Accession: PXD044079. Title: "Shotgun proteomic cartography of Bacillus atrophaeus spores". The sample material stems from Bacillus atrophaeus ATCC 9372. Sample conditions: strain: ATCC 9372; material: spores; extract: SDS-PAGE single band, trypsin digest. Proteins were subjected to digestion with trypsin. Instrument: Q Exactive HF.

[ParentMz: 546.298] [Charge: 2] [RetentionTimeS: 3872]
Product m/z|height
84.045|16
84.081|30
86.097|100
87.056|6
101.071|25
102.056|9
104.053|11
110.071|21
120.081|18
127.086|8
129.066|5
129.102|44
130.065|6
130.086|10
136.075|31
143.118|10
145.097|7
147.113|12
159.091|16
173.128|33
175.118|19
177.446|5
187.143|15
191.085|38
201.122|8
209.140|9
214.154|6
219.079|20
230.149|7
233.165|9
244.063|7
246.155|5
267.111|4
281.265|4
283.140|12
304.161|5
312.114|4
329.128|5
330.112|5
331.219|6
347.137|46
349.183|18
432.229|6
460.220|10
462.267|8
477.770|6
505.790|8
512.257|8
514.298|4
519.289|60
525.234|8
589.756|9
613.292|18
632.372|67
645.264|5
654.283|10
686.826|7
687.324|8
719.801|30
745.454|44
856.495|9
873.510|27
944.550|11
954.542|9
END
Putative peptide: M(ox)AQILGLSSR (prob. 99%)
Formula: C45H82N14O15S
Monoisotopic mass: 1090.5805 Da
Intensity explained: 57%
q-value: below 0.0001
Protein: 6-phospho-alpha-glucosidase (BATR1942_01695, A0ABN3Z6S0)
Location: 181-190
Taxon: Bacillus atrophaeus
Precursor neutral mass: 1090.581 Da
Assigned peaks: 175.118 y1+, 349.183 y3+, 462.267 y4+, 519.289 y5+, 632.372 y6+, 745.454 y7+, 873.510 y8+, 944.550 y9+, 219.079 b2+, 347.137 b3+, 460.220 b4+, 856.495 y8-NH3+, 283.140 b3-CH4SO+, 329.128 b3-H2O+, 330.112 b3-NH3+, 191.085 a2+, 432.229 a4+, 514.298 parent-CH4SO++, 173.128 int(LS-CO), 201.122 int(LS), 84.045 immonium Q-NH3, 86.097 immonium L/I, 101.071 immonium Q, 104.053 immonium M